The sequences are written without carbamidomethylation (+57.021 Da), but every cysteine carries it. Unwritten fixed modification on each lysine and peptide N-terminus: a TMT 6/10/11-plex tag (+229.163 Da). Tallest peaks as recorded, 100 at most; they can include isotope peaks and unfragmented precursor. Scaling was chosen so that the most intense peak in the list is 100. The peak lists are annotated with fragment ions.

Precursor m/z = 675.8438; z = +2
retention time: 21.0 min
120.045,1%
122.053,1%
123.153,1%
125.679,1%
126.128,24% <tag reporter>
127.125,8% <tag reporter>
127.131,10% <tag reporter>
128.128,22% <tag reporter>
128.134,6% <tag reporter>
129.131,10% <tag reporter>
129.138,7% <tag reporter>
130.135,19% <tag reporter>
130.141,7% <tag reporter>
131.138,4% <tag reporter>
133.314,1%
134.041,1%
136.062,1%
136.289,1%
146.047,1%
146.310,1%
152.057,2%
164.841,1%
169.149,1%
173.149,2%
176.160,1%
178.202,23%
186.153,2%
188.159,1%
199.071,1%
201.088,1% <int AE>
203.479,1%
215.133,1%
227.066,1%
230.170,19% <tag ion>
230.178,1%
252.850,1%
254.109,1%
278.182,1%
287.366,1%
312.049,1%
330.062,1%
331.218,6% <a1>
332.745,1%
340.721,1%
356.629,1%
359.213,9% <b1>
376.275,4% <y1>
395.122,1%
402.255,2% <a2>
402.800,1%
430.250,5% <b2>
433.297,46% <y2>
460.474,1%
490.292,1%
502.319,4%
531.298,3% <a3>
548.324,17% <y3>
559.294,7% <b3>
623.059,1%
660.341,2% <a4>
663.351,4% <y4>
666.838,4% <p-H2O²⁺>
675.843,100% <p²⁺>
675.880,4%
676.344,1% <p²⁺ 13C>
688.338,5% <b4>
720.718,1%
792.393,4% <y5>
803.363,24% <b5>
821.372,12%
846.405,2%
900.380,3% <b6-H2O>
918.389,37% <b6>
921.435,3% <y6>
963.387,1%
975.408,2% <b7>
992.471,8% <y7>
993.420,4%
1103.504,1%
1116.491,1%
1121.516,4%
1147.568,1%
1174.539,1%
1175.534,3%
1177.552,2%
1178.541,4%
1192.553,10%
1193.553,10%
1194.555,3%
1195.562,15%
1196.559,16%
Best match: EAEEDDGK (confidence 0.99)
Mods: only the fixed ones; Elemental formula: C50[13C]8H93N11[15N]2O23; Calculated monoisotopic mass: 1349.6716 Da; Matched intensity: 74%; Cleavages seen: 7 of 7; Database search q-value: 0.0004; Taxon: Mus musculus; Precursor neutral mass: 1349.673 Da; Order not shown by the fragments: none

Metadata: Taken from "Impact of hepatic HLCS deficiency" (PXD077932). The origin of the sample is Mus musculus. Conditions of this sample: run type: fraction series; material: liver; genotype: Hlcs floxed; time: 24 h fasted; tmt mix: eGFP-injected control and iCre-injected Hlcs liver knockout; fraction: 19. The digestion used trypsin. The measurements used Orbitrap Fusion Lumos as the mass spectrometer and HCD for fragmentation.